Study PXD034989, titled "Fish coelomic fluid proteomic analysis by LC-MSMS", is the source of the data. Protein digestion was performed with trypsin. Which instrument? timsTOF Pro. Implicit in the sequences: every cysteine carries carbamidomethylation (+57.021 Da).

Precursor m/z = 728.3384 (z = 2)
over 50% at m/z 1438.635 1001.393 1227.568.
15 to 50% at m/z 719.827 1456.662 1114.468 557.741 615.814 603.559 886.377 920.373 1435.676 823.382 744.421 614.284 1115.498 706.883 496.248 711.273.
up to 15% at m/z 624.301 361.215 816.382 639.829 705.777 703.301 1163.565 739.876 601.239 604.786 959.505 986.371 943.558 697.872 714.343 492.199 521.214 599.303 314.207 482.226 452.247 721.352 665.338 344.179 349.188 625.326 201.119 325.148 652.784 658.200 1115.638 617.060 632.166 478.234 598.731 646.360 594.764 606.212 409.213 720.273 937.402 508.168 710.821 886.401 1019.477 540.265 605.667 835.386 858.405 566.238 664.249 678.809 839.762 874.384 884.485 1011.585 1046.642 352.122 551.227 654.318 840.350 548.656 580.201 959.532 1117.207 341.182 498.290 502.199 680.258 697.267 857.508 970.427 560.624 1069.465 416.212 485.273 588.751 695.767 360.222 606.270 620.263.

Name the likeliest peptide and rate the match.
VELLDDM(ox)QSFSR
How sure: 99%

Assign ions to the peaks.
409.213	y3
496.248	y4
624.301	y5
886.377	y7
1001.393	y8
1114.468	y9
557.741	y9^2+
1227.568	y10
614.284	y10^2+
678.809	y11^2+
478.234	y4-H2O
492.199	y8-H2O^2+
1163.565	y10-CH4SO
201.119	a2
314.207	a3
719.827	precursor-NH3^2+